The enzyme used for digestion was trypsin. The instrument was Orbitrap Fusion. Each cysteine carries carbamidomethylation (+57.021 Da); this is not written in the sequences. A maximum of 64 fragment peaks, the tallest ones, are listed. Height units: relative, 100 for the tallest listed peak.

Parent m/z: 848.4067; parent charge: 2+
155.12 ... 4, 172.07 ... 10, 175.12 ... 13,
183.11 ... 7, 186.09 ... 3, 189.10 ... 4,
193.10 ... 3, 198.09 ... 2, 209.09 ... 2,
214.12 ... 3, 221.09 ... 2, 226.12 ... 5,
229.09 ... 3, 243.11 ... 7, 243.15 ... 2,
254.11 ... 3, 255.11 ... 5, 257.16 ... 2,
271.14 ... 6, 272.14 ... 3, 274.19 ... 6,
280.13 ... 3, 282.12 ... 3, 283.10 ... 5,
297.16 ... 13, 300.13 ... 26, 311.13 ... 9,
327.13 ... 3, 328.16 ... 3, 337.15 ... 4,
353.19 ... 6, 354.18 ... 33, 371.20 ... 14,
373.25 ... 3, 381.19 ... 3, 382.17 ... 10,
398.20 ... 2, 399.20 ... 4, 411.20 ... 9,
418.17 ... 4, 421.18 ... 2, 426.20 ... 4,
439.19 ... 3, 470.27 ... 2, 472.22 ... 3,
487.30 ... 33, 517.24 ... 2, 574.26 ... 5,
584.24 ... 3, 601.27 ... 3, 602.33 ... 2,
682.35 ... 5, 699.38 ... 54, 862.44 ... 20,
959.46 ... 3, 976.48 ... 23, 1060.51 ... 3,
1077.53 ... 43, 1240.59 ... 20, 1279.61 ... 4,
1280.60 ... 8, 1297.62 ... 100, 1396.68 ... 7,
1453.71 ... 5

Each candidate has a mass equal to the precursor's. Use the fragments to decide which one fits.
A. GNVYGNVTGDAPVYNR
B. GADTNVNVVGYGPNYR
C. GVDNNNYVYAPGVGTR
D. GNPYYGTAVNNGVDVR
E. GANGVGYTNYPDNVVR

Final answer: E, GANGVGYTNYPDNVVR. Matched b and y ions stand at 3 for A, 1 for B, 1 for C, 3 for D and 16 for E.

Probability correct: 0.99
Ions assigned:
| m/z | ion |
|---|---|
| 172.07 | NG internal |
| 175.12 | y1 |
| 186.09 | AN internal |
| 193.10 | GY-CO internal |
| 214.12 | NV internal |
| 221.09 | GY internal |
| 243.11 | b3 |
| 257.16 | y2-NH3 |
| 271.14 | NGV internal |
| 272.14 | a4 |
| 274.19 | y2 |
| 282.12 | b4-H2O |
| 283.10 | b4-NH3 |
| 300.13 | b4 |
| 327.13 | PDN internal |
| 328.16 | NGVG internal |
| 371.20 | a5 |
| 373.25 | y3 |
| 381.19 | b5-H2O |
| 382.17 | b5-NH3 |
| 399.20 | b5 |
| 426.20 | PDNV internal |
| 439.19 | b6-NH3 |
| 470.27 | y4-NH3 |
| 487.30 | y4 |
| 601.27 | b7-H2O |
| 602.33 | y5 |
| 682.35 | y6-NH3 |
| 699.38 | y6 |
| 862.44 | y7 |
| 959.46 | y8-NH3 |
| 976.48 | y8 |
| 1060.51 | y9-NH3 |
| 1077.53 | y9 |
| 1240.59 | y10 |
| 1279.61 | y11-H2O |
| 1280.60 | y11-NH3 |
| 1297.62 | y11 |
| 1396.68 | y12 |
| 1453.71 | y13 |